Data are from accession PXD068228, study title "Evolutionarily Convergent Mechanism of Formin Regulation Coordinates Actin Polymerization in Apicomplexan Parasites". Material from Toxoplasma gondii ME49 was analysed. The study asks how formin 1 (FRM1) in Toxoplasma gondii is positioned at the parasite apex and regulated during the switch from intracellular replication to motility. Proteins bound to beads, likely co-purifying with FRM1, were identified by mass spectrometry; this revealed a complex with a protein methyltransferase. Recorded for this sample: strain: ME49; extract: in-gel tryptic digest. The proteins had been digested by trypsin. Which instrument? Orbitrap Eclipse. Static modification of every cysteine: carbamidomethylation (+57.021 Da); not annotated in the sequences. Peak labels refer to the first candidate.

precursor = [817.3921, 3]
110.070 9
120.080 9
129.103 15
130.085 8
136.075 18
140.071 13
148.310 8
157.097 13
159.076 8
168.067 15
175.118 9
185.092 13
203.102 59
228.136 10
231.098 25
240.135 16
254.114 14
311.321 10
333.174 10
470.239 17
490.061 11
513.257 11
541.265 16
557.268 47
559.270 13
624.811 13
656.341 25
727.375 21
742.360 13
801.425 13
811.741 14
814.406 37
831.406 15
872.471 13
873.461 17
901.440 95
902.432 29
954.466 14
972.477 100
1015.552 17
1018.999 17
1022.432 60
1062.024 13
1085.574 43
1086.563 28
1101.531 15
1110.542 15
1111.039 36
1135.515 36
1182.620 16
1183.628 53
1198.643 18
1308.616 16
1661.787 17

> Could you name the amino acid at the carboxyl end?
Lysine, symbol K.

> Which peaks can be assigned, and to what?
333.174 = y(3) +GEK, 470.239 = y(4) +H, 557.268 = y(5) +S, 656.341 = y(6) +V, 727.375 = y(7) +A, 814.406 = y(8) +S, 901.440 = y(9) +S, 972.477 = y(10) +A, 1085.574 = y(11) +L, 1198.643 = y(12) +L, 1661.787 = y(17), 831.406 = y(17)^2, 1062.024 = y(22)^2, 1110.542 = y(23)^2 +P, 231.098 = b(2) +TE, 129.103 = y(1)-H2O, 130.085 = y(1)-NH3, 954.466 = y(10)-H2O, 1101.531 = y(23)-H2O^2, 203.102 = a(2), 157.097 = internal-PS-CO, 159.076 = internal-AS, 185.092 = internal-PS, 559.270 = internal-PSSSSL, 110.070 = Imm-H, 1111.039 = y(23)^2 isotope

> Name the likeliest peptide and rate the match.
TEPSSSSLSSSSDLLASSAVSHGEK
ID confidence: 99%

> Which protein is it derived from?
AT hook motif-containing protein (TGME49_309250, S8ESA1), residues 2739 to 2763.

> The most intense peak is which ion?
You are looking at y(10) at m/z 972.477, which corresponds to the last 10 residues (ASSAVSHGEK), charge 1+.

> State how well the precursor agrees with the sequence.
Calc. m/z 817.3892, error +3.6 ppm.